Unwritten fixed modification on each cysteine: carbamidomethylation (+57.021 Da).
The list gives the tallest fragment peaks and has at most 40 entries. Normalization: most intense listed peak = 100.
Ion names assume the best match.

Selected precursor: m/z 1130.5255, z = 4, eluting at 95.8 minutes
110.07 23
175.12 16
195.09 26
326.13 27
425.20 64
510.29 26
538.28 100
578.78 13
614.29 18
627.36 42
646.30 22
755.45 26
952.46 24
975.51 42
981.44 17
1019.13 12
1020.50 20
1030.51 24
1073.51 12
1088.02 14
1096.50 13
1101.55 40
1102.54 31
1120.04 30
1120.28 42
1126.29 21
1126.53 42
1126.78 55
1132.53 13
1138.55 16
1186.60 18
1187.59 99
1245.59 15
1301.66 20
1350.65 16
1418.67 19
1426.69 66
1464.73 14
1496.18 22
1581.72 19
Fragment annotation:
ion	m/z
y1+ +R	175.12
y5+	627.36
y6+ +K	755.45
y8+ +CD	1030.51
y9+ +A	1101.55
y11+ +SI	1301.66
y12+ +Y	1464.73
y25++	1496.18
b9+	1073.51
b11+ +TA	1245.59
b26+++	981.44
b27+++ +L	1019.13
b10-H2O++	578.78
b11-H2O++	614.29
precursor-NH3++++	1126.29
imm H	110.07
precursor-NH3++++ 13C	1126.53
precursor-NH3++++ 13C2	1126.78
What it could be:
1. [+43.0058]-ALCDRDVTVTAIGIGDMFHETHESENLYSIACDKPQQVR: doubtful, 25%
Observed mass: 4518.073 Da

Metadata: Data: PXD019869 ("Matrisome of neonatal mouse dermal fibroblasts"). Origin (species): Mus musculus. Recorded for this sample: material: extracellular matrix deposited by neonatal dermal fibroblasts; genotype: wild type; extract: decellularized matrix, urea solubilized, deglycosylated, Lys-C/trypsin digest. Enzyme: trypsin. The mass spectrometer was LTQ Orbitrap Velos.